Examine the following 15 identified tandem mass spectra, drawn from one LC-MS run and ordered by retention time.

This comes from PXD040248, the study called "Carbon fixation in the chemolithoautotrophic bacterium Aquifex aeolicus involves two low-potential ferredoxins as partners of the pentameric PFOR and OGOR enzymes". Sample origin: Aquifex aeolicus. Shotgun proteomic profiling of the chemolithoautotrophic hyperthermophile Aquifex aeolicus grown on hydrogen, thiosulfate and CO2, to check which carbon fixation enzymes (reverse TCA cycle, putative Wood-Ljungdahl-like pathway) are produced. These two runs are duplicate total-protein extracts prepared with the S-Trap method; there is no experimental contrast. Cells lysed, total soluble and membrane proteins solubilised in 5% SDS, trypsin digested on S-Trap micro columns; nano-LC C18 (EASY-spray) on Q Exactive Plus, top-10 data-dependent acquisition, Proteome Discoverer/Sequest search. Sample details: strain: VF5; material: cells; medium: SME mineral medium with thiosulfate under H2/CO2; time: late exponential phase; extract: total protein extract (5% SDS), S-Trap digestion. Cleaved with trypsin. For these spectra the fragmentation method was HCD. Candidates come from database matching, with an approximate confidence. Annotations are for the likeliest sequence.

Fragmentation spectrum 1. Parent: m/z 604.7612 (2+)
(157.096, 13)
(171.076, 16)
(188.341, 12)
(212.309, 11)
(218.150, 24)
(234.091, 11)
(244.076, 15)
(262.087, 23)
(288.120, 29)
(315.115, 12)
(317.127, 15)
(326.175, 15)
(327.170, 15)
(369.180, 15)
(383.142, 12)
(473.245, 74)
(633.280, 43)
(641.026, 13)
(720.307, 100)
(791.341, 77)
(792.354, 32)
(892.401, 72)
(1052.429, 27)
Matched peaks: 157.10: b2; 234.09: internal-C[Carbamidomethyl]T-CO; 244.08: internal-C[Carbamidomethyl]T-H2O; 262.09: internal-C[Carbamidomethyl]T; 317.13: b3; 473.25: y4; 633.28: y5; 720.31: y6; 791.34: y7; 892.40: y8; 1052.43: y9
Assignment: GVC[Carbamidomethyl]TASC[Carbamidomethyl]PSNR
Confidence: 99%
Could also be: none found
Elemental formula: C45H77N17O18S2
Bond coverage: 6 of 10
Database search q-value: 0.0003
Measured neutral mass: 1207.508 Da

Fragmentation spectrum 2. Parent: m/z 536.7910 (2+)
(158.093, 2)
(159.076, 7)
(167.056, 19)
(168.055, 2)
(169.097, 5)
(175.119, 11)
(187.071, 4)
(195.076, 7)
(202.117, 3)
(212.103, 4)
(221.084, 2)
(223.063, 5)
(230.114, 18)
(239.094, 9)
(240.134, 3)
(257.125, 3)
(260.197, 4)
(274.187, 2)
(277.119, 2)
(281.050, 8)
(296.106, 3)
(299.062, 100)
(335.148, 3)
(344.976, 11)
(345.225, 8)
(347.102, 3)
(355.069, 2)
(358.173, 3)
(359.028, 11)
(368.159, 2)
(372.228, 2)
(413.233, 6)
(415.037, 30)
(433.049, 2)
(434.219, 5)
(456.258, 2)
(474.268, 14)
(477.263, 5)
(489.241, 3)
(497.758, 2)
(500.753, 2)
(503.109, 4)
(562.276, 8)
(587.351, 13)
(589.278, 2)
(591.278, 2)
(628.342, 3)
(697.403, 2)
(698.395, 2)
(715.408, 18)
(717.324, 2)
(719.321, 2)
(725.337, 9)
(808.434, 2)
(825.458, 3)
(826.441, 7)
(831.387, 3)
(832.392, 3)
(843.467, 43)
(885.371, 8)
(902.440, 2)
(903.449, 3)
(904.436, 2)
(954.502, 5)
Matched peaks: 158.09: y1-NH3; 175.12: y1; 202.12: a2; 212.10: b2-H2O; 230.11: b2; 274.19: y2; 345.23: y3; 358.17: b3; 413.23: y7-H2O++; 456.26: y4-H2O; 474.27: y4; 477.26: y8-H2O++; 587.35: y5; 697.40: y6-H2O; 715.41: y6; 825.46: y7-H2O; 826.44: y7-NH3; 843.47: y7; 954.50: y8-NH3
Assignment: TQQQIEAVR
Confidence: 99%
Could also be: none found
Elemental formula: C44H77N15O16
Bond coverage: 7 of 8
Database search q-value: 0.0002
Measured neutral mass: 1071.567 Da

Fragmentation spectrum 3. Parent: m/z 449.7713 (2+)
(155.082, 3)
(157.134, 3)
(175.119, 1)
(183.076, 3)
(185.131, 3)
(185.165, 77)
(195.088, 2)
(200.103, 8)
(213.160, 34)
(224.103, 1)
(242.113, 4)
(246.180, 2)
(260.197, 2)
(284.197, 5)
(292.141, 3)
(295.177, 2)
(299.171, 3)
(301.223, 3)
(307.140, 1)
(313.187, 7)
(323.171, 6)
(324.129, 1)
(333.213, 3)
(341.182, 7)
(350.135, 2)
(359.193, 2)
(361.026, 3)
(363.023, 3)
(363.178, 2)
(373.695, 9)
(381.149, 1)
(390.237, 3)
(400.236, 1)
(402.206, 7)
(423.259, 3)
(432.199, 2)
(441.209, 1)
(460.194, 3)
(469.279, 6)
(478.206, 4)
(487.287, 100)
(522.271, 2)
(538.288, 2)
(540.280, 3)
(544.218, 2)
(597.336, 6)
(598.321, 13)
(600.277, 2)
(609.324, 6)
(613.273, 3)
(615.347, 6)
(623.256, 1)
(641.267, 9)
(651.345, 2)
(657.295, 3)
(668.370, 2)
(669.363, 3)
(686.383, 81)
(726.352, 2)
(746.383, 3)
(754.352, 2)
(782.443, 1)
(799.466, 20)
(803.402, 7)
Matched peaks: 155.08: internal-PG; 185.17: a2; 200.10: internal-AQ; 213.16: b2; 224.10: internal-PGS-H2O; 242.11: internal-PGS; 246.18: y2; 284.20: b3; 299.17: y6-H2O++; 313.19: internal-LAQ; 333.21: y3; 341.18: internal-PGSV; 390.24: y4; 400.24: y8++; 469.28: y5-H2O; 487.29: y5; 597.34: y6-H2O; 598.32: y6-NH3; 615.35: y6; 668.37: y7-H2O; 669.36: y7-NH3; 686.38: y7; 782.44: y8-NH3; 799.47: y8
Assignment: VLAQPGSVK
Confidence: 99%
Could also be: none found
Elemental formula: C40H71N11O12
Bond coverage: 7 of 8
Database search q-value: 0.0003
Measured neutral mass: 897.528 Da

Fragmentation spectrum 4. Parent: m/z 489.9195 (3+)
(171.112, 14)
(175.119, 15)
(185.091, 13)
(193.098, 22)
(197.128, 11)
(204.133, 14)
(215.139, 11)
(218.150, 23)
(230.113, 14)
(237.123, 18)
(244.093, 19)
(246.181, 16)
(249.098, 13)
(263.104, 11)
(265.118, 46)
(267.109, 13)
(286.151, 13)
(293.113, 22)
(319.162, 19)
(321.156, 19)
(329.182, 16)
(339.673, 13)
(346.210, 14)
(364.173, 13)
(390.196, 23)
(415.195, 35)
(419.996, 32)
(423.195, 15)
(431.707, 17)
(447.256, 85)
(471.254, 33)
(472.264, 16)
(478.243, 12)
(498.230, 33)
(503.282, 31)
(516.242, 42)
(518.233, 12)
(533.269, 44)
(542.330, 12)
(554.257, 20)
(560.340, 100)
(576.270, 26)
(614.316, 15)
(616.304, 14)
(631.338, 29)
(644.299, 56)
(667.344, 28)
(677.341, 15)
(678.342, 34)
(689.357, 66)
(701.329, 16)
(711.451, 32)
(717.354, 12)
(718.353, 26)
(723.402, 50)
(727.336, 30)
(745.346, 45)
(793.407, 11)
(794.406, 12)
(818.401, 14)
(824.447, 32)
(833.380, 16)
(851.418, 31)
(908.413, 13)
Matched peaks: 218.15: y2; 286.15: b2; 329.18: y3-NH3; 346.21: y3; 364.17: b6-H2O++; 415.20: b3; 447.26: y4; 498.23: b4-H2O; 516.24: b4; 542.33: y5-H2O; 560.34: y5; 616.30: a5; 644.30: b5; 717.35: a6; 723.40: y6; 727.34: b6-H2O; 745.35: b6; 824.45: y7; 908.41: b7
Assignment: REETQTYLTQAK
Confidence: 99%
Could also be: none found
Elemental formula: C62H102N18O23
Bond coverage: 9 of 11
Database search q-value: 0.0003
Measured neutral mass: 1466.737 Da

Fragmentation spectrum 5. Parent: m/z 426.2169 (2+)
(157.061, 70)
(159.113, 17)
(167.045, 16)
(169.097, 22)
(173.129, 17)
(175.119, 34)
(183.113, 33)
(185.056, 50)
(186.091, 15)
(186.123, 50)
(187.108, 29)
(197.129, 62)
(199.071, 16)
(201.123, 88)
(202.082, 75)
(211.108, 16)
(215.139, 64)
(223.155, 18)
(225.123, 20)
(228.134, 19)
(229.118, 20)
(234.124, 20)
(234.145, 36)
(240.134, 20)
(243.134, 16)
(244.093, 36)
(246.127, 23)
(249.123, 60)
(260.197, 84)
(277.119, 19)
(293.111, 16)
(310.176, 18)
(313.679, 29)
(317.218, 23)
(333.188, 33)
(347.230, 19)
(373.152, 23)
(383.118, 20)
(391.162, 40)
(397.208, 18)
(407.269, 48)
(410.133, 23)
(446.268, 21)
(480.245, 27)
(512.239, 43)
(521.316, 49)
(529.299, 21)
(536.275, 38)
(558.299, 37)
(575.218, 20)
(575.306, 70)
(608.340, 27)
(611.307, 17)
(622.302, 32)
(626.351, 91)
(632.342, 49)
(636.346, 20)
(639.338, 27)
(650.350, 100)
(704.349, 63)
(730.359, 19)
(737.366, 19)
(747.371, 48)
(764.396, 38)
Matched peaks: 185.06: b2-NH3; 202.08: b2; 260.20: y2; 373.15: internal-ENF-H2O; 391.16: internal-ENF; 407.27: y3; 521.32: y4; 575.22: b5-NH3; 632.34: y5-H2O; 650.35: y5; 747.37: y6-NH3; 764.40: y6
Assignment: SNENFLK
Confidence: 99%
Could also be: none found
Elemental formula: C37H58N10O13
Bond coverage: 5 of 6
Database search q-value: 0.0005
Measured neutral mass: 850.419 Da

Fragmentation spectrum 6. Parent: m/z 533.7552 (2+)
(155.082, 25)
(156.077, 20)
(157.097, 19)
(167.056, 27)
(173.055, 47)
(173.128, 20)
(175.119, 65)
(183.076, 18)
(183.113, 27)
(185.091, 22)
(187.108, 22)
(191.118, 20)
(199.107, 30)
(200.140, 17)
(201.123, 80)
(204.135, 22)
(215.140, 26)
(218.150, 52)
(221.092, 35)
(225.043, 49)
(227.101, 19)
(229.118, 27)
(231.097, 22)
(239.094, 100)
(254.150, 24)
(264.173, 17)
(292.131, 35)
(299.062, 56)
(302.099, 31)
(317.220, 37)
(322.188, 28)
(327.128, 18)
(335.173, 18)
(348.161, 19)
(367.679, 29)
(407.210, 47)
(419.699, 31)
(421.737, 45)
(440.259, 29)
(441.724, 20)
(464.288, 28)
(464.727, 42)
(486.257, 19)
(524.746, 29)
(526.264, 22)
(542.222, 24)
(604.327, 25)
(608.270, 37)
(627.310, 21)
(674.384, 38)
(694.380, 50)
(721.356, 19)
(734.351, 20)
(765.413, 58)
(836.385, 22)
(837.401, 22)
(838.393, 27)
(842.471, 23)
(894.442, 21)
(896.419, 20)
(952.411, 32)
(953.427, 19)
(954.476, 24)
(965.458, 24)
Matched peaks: 173.06: b2; 200.14: y2-H2O; 201.12: y2-NH3; 218.15: y2; 302.10: b3; 317.22: y3; 464.29: y4; 524.75: prec-H2O++; 694.38: y6; 765.41: y7; 894.44: y8
Assignment: GDEATEFVAK
Confidence: 99%
Could also be: none found
Elemental formula: C46H71N11O18
Bond coverage: 6 of 9
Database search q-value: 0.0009
Measured neutral mass: 1065.496 Da

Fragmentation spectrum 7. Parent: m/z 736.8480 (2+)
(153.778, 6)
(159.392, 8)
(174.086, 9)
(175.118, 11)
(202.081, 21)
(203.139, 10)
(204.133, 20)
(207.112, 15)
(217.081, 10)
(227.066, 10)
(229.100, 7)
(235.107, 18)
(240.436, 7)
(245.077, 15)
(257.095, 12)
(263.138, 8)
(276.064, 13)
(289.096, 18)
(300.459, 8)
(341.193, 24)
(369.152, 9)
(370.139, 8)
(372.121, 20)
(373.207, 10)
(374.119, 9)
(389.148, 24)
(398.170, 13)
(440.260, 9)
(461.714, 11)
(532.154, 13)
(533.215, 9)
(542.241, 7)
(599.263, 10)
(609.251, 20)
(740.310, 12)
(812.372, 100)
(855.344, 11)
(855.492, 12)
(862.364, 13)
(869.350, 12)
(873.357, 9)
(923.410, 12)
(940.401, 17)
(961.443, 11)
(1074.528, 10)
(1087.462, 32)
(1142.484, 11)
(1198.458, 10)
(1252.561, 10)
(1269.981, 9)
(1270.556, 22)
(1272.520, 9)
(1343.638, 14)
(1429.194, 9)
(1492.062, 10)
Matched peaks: 203.14: y2; 217.08: a2; 227.07: b2-H2O; 245.08: b2; 374.12: b3; 855.34: b7-H2O; 855.49: y8; 873.36: b7; 1142.48: b10; 1252.56: b11-H2O; 1270.56: b11; 1343.64: y12
Assignment: EDEDEVRPATQLA
Confidence: 99%
Could also be: none found
Elemental formula: C60H97N17O26
Bond coverage: 7 of 12
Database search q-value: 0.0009
Measured neutral mass: 1471.681 Da

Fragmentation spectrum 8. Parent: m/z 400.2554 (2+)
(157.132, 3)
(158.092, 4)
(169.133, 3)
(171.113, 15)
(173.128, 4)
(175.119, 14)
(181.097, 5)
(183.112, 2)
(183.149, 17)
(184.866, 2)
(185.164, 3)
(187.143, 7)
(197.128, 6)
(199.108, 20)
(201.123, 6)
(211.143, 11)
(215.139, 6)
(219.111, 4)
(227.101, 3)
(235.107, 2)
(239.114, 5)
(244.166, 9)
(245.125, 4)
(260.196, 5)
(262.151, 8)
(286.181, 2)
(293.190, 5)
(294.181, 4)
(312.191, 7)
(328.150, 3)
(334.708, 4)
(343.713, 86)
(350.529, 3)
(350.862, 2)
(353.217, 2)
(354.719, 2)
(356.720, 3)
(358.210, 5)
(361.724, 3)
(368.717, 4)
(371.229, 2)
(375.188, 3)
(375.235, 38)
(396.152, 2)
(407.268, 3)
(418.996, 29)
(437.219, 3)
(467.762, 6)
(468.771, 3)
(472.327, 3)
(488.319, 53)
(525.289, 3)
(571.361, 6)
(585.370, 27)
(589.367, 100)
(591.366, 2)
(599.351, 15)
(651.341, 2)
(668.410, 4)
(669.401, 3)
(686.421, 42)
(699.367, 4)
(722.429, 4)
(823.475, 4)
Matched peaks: 158.09: y1-NH3; 171.11: internal-PT-CO; 173.13: internal-LS-CO; 175.12: y1; 181.10: internal-PT-H2O; 183.11: internal-LS-H2O; 183.15: a2; 187.14: internal-TI-CO; 197.13: internal-TI-H2O; 199.11: internal-PT; 201.12: internal-LS; 211.14: b2; 215.14: internal-TI; 245.13: y2-NH3; 262.15: y2; 286.18: y5-H2O++; 294.18: b3-H2O; 312.19: b3; 334.71: y6-H2O++; 343.71: y6++; 358.21: y3-NH3; 375.24: y3; 407.27: b4-H2O; 488.32: y4; 571.36: y5-H2O; 589.37: y5; 668.41: y6-H2O; 686.42: y6
Assignment: LPTILSR
Confidence: 99%
Could also be: none found
Elemental formula: C36H66N10O10
Bond coverage: 6 of 6
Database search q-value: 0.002
Measured neutral mass: 798.496 Da

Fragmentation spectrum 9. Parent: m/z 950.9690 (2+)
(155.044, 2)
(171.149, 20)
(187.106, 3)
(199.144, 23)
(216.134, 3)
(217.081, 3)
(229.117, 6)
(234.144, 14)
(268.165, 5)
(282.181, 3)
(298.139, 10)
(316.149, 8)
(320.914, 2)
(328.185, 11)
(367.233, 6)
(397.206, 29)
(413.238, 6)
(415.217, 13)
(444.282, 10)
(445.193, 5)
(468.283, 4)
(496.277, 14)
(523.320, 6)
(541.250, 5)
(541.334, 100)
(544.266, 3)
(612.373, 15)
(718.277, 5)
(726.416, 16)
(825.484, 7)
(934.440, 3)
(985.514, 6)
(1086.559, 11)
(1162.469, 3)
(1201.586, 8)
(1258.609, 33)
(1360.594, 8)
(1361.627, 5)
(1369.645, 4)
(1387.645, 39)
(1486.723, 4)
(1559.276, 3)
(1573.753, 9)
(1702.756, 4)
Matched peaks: 171.15: a2; 187.11: internal-SV; 199.14: b2; 216.13: y2-H2O; 217.08: internal-ES; 229.12: internal-VE; 234.14: y2; 298.14: internal-VES-H2O; 316.15: internal-VES; 328.19: b3; 397.21: b4-H2O; 415.22: b4; 444.28: y4; 445.19: internal-ESVE; 496.28: b5-H2O; 523.32: y5-H2O; 541.33: y5; 612.37: y6; 726.42: y7; 825.48: y8; 985.51: y9; 1086.56: y10; 1201.59: y11; 1258.61: y12; 1360.59: b13; 1369.65: y13-H2O; 1387.65: y13; 1486.72: y14; 1573.75: y15
Assignment: VVESVEGDTC[Carbamidomethyl]VNAPPISK
Confidence: 99%
Could also be: none found
Elemental formula: C80H133N21O30S
Bond coverage: 14 of 17
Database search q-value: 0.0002
Measured neutral mass: 1899.923 Da

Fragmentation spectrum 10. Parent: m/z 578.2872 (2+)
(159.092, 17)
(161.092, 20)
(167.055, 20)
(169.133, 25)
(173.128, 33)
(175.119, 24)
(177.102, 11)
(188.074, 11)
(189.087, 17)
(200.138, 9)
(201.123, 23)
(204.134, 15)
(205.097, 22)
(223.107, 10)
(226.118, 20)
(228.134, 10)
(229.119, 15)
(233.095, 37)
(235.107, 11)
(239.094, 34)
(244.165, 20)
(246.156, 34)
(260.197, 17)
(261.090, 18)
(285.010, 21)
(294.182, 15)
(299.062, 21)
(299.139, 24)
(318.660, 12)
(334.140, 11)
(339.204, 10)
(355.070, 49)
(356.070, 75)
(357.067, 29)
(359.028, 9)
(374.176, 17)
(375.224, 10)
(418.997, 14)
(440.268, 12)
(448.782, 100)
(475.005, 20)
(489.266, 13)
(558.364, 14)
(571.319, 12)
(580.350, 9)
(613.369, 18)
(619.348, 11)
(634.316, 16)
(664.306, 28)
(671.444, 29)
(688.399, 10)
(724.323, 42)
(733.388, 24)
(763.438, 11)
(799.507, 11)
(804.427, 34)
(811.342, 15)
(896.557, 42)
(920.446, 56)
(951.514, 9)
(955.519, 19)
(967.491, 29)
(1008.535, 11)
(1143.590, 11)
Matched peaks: 161.09: a2; 189.09: b2; 260.20: y2; 334.14: b3-H2O; 375.22: y3; 619.35: y5; 733.39: y6; 804.43: y7; 967.49: y8
Assignment: TSYANLMDIK
Confidence: 90%
Could also be: none found
Elemental formula: C50H82N12O17S
Bond coverage: 6 of 9
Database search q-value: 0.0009
Measured neutral mass: 1154.560 Da

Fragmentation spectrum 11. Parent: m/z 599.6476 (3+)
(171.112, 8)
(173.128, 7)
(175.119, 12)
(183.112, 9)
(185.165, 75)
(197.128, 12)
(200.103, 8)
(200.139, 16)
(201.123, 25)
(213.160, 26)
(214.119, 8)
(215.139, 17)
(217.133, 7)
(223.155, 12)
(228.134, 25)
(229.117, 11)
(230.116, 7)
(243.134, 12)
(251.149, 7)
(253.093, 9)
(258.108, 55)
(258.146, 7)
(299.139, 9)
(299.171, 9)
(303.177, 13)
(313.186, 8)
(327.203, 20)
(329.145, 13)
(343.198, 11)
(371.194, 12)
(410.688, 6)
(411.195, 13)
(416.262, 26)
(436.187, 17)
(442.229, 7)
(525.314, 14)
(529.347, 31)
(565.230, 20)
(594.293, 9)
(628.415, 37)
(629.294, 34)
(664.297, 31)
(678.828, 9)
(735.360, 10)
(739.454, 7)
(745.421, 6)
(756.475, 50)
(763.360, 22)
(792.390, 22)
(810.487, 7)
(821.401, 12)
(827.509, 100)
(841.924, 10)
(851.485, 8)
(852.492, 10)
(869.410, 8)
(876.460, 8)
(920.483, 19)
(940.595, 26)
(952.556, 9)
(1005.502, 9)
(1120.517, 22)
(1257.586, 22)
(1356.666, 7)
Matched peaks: 185.17: a2; 213.16: b2; 258.15: y2-H2O; 327.20: b3; 436.19: y3; 565.23: y4; 629.29: y10++; 664.30: y5; 678.83: y11++; 735.36: y12++; 763.36: y6; 792.39: y13++; 841.92: y14++; 876.46: y7; 920.48: b8; 1005.50: y8; 1120.52: y9; 1257.59: y10
Assignment: LVNLVHDEIVVEC[Carbamidomethyl]EK at M+1
Confidence: 99%
Could also be: none found
Elemental formula: C78H130N20O26S
Bond coverage: 12 of 14
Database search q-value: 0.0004
Measured neutral mass: 1795.921 Da (M+1 peak)

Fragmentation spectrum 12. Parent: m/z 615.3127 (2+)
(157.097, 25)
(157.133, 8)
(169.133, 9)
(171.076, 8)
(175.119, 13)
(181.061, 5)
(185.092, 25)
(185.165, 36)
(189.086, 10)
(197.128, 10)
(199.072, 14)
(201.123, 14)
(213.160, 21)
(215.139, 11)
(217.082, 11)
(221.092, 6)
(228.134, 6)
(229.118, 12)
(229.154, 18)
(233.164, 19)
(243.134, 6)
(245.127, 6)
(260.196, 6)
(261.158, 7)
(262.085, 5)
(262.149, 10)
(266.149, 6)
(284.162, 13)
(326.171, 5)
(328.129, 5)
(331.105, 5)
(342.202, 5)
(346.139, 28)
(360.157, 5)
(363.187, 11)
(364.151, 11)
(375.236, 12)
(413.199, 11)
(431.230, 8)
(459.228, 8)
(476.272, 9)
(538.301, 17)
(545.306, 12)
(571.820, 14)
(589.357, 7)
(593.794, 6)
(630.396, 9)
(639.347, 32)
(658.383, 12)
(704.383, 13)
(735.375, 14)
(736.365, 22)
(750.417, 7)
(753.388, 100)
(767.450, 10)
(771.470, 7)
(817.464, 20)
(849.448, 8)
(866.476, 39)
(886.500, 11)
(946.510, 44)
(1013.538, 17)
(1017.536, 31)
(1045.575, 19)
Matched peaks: 175.12: y1; 189.09: a2; 199.07: b2-H2O; 217.08: b2; 245.13: y2-NH3; 262.15: y2; 346.14: b3-H2O; 364.15: b3; 375.24: y3; 459.23: b4-H2O; 538.30: y4; 639.35: y5; 735.38: y6-H2O; 736.37: y6-NH3; 753.39: y6; 849.45: y7-NH3; 866.48: y7; 1013.54: y8
Assignment: ESFINTYLSR
Confidence: 99%
Could also be: none found
Elemental formula: C55H84N14O18
Bond coverage: 8 of 9
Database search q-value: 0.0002
Measured neutral mass: 1228.611 Da

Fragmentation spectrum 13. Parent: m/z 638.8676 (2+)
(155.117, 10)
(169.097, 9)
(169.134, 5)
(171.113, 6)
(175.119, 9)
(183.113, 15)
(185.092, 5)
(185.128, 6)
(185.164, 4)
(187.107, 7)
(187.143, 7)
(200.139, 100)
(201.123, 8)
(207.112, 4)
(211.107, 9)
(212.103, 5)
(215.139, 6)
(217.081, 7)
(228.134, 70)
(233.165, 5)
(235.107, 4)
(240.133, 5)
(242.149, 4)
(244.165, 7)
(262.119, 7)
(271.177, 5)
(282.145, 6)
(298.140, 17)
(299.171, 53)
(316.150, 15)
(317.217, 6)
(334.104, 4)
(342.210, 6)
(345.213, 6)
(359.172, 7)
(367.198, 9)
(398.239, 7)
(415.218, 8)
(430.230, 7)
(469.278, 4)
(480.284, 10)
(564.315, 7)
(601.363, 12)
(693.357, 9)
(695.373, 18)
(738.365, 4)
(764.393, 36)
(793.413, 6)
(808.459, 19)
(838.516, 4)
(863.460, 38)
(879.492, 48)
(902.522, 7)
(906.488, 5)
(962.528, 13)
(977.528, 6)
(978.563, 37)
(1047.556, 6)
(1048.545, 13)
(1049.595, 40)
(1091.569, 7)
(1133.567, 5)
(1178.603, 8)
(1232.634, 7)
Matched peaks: 171.11: internal-AV; 183.11: internal-LS-H2O; 185.13: internal-LA; 200.14: a2; 201.12: internal-LS; 211.11: b2-NH3; 228.13: b2; 242.15: internal-QL; 271.18: a3; 282.15: b3-NH3; 299.17: b3; 367.20: y3; 398.24: b4; 469.28: b5; 480.28: y4; 695.37: y6; 808.46: y7; 879.49: y8; 978.56: y9; 1049.60: y10
Assignment: NLAVALSQLGYK
Confidence: 99%
Could also be: none found
Elemental formula: C58H97N15O17
Bond coverage: 7 of 11
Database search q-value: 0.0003
Measured neutral mass: 1275.721 Da

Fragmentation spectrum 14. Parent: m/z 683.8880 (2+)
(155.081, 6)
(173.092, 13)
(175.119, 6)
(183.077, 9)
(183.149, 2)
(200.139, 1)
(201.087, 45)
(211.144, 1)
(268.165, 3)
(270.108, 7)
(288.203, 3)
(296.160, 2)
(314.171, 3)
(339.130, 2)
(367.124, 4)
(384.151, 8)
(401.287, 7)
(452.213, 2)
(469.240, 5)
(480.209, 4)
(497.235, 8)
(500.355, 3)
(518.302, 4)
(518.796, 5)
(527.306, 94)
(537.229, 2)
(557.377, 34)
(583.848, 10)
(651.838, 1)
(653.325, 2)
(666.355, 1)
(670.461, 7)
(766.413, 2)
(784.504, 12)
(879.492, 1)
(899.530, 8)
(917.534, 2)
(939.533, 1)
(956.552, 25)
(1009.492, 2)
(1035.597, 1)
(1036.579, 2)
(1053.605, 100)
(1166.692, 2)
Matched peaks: 155.08: internal-PG; 173.09: a2; 175.12: y1; 183.08: b2-H2O; 183.15: internal-LP-CO; 201.09: b2; 211.14: internal-LP; 268.17: internal-LPG; 270.11: internal-PGD; 288.20: y2; 296.16: b3-H2O; 314.17: b3; 384.15: internal-PGDN; 401.29: y3; 497.24: internal-PGDNI; 500.36: y4; 518.30: y10-H2O++; 518.80: y10-NH3++; 527.31: y10++; 557.38: y5; 583.85: y11++; 670.46: y6; 784.50: y7; 899.53: y8; 939.53: y9-NH3; 956.55: y9; 1035.60: y10-H2O; 1036.58: y10-NH3; 1053.61: y10; 1166.69: y11
Assignment: EALPGDNIGVLLR
Confidence: 99%
Could also be: none found
Elemental formula: C60H103N17O19
Bond coverage: 11 of 12
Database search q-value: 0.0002
Measured neutral mass: 1365.761 Da

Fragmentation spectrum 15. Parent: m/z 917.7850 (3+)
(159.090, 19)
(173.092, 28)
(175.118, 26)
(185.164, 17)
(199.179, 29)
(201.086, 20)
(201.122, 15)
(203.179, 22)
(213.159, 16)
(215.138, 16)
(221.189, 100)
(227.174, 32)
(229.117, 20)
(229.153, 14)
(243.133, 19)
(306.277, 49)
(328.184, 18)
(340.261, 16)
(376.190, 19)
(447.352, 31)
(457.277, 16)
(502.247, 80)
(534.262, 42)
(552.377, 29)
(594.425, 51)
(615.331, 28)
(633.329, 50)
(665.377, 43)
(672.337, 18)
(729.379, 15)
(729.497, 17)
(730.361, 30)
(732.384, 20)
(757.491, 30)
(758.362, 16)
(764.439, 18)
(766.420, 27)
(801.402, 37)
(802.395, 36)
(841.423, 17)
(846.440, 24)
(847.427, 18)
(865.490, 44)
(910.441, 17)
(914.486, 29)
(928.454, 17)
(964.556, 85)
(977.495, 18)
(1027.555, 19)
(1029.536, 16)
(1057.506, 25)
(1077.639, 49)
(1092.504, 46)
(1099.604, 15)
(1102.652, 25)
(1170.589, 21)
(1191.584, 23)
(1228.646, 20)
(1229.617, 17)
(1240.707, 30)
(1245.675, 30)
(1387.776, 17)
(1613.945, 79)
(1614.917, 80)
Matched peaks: 175.12: y1; 199.18: a2; 227.17: b2; 340.26: b3; 376.19: y4; 534.26: y6; 633.33: y7; 665.38: b6-NH3; 846.44: y9; 1092.50: y11; 1191.58: y12
Assignment: ILLDLNFEEDSAAQVDMNVVGTGSGR at M+1
Confidence: 90%
Could also be: none found
Elemental formula: C116H188N32O43S
Bond coverage: 9 of 25
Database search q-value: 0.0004
Measured neutral mass: 2750.333 Da (M+1 peak)